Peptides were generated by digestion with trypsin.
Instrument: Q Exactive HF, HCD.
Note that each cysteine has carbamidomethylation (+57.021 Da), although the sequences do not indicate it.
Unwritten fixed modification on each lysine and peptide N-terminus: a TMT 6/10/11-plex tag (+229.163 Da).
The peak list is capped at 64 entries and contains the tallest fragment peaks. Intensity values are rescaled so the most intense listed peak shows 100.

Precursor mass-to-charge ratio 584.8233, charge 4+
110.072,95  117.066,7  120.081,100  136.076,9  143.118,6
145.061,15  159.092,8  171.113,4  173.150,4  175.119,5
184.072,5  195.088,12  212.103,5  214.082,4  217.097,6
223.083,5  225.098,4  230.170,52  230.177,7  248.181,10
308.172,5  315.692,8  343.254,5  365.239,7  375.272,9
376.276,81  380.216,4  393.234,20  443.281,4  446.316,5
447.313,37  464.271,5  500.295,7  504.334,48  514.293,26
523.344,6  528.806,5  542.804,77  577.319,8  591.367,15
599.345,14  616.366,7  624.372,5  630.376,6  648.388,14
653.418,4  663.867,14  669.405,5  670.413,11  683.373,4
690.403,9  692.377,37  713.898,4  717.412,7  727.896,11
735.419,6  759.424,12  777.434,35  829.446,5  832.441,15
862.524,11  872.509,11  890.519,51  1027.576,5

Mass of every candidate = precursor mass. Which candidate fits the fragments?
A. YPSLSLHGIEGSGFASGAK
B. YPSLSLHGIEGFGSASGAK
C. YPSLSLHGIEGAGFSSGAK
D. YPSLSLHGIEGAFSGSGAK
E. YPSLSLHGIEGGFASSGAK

Chosen: D (YPSLSLHGIEGAFSGSGAK). Matched b and y ions by option: 15 for A, 15 for B, 16 for C, 18 for D and 15 for E.

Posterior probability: 99%
Peak assignments: imm(H) = 110.072; int SG-CO = 117.066; imm(F) = 120.081; imm(Y) = 136.076; int GI-CO = 143.118; int SG = 145.061; int GI = 171.113; int HG = 195.088; tag ion = 230.170; int LHG = 308.172; y5-H2O^2 = 315.692; a1 = 365.239; y1 = 376.276; b1 = 393.234; y2 = 447.313; y3 = 504.334; b7^2 = 514.293; b8^2 = 542.804; b3 = 577.319; y4 = 591.367; b9^2 = 599.345; y5-H2O = 630.376; y5 = 648.388; b10^2 = 663.867; b11-H2O^2 = 683.373; b4 = 690.403; b11^2 = 692.377; y6-H2O = 717.412; b12^2 = 727.896; y6 = 735.419; b5-H2O = 759.424; b5 = 777.434; a6 = 862.524; b6-H2O = 872.509; b6 = 890.519; b7 = 1027.576